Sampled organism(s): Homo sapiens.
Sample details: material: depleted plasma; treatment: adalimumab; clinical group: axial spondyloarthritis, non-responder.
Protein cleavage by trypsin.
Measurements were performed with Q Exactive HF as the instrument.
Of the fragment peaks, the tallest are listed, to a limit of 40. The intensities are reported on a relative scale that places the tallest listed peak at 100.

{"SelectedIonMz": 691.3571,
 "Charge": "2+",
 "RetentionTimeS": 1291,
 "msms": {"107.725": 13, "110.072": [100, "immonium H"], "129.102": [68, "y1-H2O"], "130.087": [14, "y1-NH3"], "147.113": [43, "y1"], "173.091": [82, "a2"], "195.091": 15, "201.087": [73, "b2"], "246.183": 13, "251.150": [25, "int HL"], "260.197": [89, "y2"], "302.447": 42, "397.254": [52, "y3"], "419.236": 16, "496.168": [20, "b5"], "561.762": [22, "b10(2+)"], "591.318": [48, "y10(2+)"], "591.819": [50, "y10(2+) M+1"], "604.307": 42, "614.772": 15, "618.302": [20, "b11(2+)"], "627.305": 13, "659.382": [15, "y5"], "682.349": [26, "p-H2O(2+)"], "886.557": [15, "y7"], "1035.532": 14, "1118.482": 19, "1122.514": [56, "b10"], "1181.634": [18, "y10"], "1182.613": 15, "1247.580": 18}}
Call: AETGDKVYVHLK with a sodium ion in place of a proton (+21.982 Da) (unlocalised) [fairly high, 90%]
Source protein: Ceruloplasmin (CP, P00450) | Protein positions: 99-110 | Precursor neutral mass: 1380.700 Da